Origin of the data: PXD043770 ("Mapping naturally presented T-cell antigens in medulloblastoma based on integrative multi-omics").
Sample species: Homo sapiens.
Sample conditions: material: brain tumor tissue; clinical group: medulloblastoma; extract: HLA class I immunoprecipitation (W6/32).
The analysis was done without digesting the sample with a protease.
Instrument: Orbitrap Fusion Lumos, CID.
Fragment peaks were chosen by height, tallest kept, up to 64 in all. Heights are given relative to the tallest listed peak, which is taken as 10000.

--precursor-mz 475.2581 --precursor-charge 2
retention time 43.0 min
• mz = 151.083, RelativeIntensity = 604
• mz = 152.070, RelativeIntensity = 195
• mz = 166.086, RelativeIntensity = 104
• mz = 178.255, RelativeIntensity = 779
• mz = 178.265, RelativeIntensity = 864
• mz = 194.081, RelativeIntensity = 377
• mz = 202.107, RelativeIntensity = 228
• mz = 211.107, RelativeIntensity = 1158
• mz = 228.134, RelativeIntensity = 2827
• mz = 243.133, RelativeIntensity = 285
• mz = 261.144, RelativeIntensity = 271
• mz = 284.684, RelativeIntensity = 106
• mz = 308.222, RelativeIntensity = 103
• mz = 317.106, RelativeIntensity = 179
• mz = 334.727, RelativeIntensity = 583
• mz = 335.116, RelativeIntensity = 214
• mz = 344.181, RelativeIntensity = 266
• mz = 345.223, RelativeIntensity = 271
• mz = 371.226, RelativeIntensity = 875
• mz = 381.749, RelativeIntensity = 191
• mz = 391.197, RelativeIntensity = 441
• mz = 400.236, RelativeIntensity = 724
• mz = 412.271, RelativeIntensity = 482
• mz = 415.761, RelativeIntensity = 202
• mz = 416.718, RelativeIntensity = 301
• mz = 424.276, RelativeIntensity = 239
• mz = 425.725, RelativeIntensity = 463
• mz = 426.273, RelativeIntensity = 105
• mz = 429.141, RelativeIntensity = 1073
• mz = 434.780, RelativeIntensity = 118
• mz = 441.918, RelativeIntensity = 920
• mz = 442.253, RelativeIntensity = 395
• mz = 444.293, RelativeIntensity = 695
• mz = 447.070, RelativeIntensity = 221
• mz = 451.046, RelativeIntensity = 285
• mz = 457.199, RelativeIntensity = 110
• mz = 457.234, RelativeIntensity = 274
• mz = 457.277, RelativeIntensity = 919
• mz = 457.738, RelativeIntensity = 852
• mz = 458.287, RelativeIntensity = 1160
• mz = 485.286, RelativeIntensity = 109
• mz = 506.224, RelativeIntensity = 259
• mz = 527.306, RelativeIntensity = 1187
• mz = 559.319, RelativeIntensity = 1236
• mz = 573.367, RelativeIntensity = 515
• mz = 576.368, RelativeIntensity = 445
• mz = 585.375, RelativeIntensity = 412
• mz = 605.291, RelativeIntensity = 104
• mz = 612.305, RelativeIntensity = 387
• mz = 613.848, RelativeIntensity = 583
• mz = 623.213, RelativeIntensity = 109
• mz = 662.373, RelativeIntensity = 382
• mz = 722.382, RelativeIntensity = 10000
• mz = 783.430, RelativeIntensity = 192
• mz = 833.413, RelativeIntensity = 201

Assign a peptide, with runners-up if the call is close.
VQYDVRGI
Certainty: almost certain
Close rivals: -

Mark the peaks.
211.107	b2-NH3
228.134	b2
345.223	y3
391.197	b3
416.718	y7-H2O(2+)
425.725	y7(2+)
444.293	y4
506.224	b4
559.319	y5
605.291	b5
722.382	y6
833.413	y7-NH3

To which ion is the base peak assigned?
m/z 722.382 is due to y6, that is, the last 6 residues (YDVRGI), charge 1+.